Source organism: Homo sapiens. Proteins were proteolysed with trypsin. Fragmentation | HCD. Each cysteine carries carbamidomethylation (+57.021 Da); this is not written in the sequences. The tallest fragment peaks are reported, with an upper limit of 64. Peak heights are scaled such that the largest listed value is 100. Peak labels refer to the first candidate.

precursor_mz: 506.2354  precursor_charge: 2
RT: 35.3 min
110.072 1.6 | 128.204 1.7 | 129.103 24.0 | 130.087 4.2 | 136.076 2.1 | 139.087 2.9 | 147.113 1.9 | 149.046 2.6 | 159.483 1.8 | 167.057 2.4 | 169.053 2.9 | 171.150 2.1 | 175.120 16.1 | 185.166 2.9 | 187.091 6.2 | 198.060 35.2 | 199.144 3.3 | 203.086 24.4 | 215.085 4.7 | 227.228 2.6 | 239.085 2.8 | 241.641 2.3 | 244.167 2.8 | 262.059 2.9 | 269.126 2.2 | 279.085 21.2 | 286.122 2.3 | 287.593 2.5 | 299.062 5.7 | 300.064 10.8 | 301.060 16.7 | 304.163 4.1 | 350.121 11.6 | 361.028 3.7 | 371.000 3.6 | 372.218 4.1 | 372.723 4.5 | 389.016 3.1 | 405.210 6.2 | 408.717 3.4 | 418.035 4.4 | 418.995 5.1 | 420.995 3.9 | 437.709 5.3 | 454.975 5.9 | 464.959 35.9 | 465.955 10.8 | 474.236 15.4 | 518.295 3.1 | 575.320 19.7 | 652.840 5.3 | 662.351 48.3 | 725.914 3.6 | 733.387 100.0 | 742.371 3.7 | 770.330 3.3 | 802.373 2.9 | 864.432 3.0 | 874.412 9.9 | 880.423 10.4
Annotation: 175.12 is y1, 304.16 is y2, 405.21 is y3, 518.30 is y4, 575.32 is y5, 662.35 is y6, 733.39 is y7, 880.42 is y8, 279.09 is b2, 350.12 is b3, 215.09 is b2-CH4SO, 286.12 is b3-CH4SO, 474.24 is p-CH4SO^2
Top candidate: MM(+15.99)ASGLTER
Probability correct: 0.75
Lower-ranked matches: M(+15.99)MASGLTER (0.25)
The peaks do not settle the modification site.
Source protein: ATP-binding cassette sub-family F member 2 (ABCF2, Q9UG63); Taxon: Homo sapiens